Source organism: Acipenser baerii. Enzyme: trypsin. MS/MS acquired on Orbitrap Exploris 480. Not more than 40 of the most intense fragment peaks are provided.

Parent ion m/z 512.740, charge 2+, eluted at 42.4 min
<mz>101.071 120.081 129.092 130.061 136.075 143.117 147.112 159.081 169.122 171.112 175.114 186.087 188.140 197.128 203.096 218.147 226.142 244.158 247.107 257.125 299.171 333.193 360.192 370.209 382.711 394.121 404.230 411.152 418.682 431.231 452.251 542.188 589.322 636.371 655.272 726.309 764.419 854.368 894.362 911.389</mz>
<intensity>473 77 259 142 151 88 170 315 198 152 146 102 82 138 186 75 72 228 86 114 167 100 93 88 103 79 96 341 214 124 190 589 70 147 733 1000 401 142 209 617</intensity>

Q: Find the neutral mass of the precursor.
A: Computed: 1023.465 Da. Method: (m/z − 1.00728) × 2.

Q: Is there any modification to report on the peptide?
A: Yes, the peptide has methylthio (MMTS) blocking on C8.

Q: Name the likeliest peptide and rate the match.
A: LGQALMSC(mmts)R
Confidence: confident, 99%
Also possible: n/a

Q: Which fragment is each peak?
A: 411.152: y(3) | 542.188: y(4) | 655.272: y(5) | 726.309: y(6) | 854.368: y(7) | 911.389: y(8) | 171.112: b(2) | 299.171: b(3) | 370.209: b(4) | 394.121: y(3)-NH3 | 418.682: y(7)-H2O²⁺ | 894.362: y(8)-NH3 | 143.117: a(2) | 186.087: int. GQ | 257.125: int. GQA | 101.071: immonium Q